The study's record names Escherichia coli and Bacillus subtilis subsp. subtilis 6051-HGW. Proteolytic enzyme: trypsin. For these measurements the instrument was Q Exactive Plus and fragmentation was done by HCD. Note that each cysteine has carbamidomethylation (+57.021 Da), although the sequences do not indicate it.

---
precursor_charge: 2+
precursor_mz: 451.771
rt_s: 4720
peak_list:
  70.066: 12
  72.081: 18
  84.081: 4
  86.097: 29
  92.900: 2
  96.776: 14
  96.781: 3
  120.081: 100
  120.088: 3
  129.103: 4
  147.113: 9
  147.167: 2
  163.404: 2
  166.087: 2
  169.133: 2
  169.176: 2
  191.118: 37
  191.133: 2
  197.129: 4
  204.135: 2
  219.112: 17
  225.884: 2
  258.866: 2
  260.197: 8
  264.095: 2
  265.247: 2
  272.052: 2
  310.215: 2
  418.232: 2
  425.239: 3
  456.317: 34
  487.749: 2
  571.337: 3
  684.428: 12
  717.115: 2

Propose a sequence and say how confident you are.
FALDPVLK (confidence 0.99)

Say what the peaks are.
147.113 (y1+); 260.197 (y2+); 456.317 (y4+); 571.337 (y5+); 684.428 (y6+); 219.112 (b2+); 129.103 (y1-H2O+); 191.118 (a2+); 169.133 (PV-CO internal); 197.129 (PV internal); 425.239 (LDPV internal); 70.066 (immonium P); 72.081 (immonium V); 84.081 (immonium K-NH3); 86.097 (immonium L/I); 120.081 (immonium F)

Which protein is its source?
Menaquinol:cytochrome c reductase iron-sulfur subunit (qcrA, P46911, Bacillus subtilis), residues 35 to 42.

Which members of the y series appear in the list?
y1, y2, y4, y5 and y6.

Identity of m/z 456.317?
m/z 456.317 is due to y4+, that is, the last 4 residues (PVLK), charge 1+.

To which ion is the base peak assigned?
The peak at m/z 120.081 is immonium F: the immonium ion of phenylalanine.